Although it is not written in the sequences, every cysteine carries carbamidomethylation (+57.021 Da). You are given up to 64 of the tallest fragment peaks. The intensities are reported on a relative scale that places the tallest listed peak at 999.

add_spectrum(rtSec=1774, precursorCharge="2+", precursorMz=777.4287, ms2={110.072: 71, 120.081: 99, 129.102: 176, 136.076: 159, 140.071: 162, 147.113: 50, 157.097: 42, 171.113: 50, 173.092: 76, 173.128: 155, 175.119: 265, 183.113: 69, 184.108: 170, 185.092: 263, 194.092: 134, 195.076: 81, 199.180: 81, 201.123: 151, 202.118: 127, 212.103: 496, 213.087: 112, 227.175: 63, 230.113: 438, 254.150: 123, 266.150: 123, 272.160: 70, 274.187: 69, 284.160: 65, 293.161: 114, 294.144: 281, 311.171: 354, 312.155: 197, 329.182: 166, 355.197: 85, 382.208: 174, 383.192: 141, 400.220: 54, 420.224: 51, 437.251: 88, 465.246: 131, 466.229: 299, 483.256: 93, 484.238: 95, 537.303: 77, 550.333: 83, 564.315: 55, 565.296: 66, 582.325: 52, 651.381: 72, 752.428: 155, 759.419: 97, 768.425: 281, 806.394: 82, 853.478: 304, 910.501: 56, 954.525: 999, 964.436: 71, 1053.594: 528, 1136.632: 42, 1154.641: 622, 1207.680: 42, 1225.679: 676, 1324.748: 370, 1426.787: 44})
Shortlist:
* QTVATVTTTTLYVR 99%
PTMs: none | Molecular formula: C68H116N18O23 | Calculated monoisotopic mass: 1552.8461 Da | Error: -2.1 ppm | Intensity explained: 72% | Cleavages seen: 12 of 13 | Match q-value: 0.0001 | Measured neutral mass: 1552.843 Da | Residues the ladder does not order: Q1-T2
Fragment annotation:
* 175.119 = y1 +R
* 274.187 = y2 +V
* 437.251 = y3 +Y
* 550.333 = y4 +L
* 651.381 = y5 +T
* 752.428 = y6 +T
* 853.478 = y7 +T
* 954.525 = y8 +T
* 1053.594 = y9 +V
* 1154.641 = y10 +T
* 1225.679 = y11 +A
* 1324.748 = y12 +V
* 230.113 = b2 +QT
* 329.182 = b3 +V
* 400.220 = b4 +A
* 420.224 = y3-NH3
* 1136.632 = y10-H2O
* 212.103 = b2-H2O
* 213.087 = b2-NH3
* 311.171 = b3-H2O
* 312.155 = b3-NH3
* 382.208 = b4-H2O
* 383.192 = b4-NH3
* 483.256 = b5-H2O
* 484.238 = b5-NH3
* 582.325 = b6-H2O
* 202.118 = a2
* 768.425 = prec-H2O^2+
* 171.113 = internal VA
* 173.092 = internal AT
* 173.128 = internal TV-CO
* 183.113 = internal TV-H2O
* 201.123 = internal TV
* 254.150 = internal TVA-H2O
* 272.160 = internal TVA
* 136.076 = imm Y

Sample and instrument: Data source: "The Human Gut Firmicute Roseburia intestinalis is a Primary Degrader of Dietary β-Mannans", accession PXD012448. The sample is from Roseburia intestinalis L1-82. The sample: strain: L1-82; genome: PRJNA30005; medium: YCFA with 0.5% glucose; time: mid-exponential phase. Digested with trypsin. How were the spectra acquired? On Q Exactive, using HCD.